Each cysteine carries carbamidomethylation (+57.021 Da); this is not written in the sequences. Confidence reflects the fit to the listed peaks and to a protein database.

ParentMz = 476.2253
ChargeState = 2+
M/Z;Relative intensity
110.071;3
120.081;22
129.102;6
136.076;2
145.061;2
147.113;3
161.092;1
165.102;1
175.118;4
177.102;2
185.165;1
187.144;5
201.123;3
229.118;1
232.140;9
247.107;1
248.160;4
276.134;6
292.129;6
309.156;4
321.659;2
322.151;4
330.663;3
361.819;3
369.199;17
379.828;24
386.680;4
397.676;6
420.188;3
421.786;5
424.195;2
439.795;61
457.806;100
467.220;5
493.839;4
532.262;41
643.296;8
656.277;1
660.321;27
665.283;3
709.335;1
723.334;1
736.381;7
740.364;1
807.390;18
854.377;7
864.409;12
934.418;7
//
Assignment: SGFQYHGR
Conf.: firm, 99%
Modified residues: none | Precursor error: +0.2 ppm | Cleavages seen: 7 of 7 | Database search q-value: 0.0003
Peak annotations:
mz,ion
175.12,y1+
232.14,y2+
369.20,y3+
532.26,y4+
660.32,y5+
330.66,y5++
807.39,y6+
864.41,y7+
145.06,b2+
292.13,b3+
420.19,b4+
643.30,y5-NH3+
322.15,y5-NH3++
424.20,y7-NH3++
467.22,precursor-H2O++
276.13,internal-FQ
110.07,imm. H
120.08,imm. F
136.08,imm. Y

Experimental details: The digesting enzyme was trypsin. Note that the instrument was Orbitrap Fusion Lumos. The peak lists were processed by MaxQuant, which moves fragments of known charge to their 1+ m/z.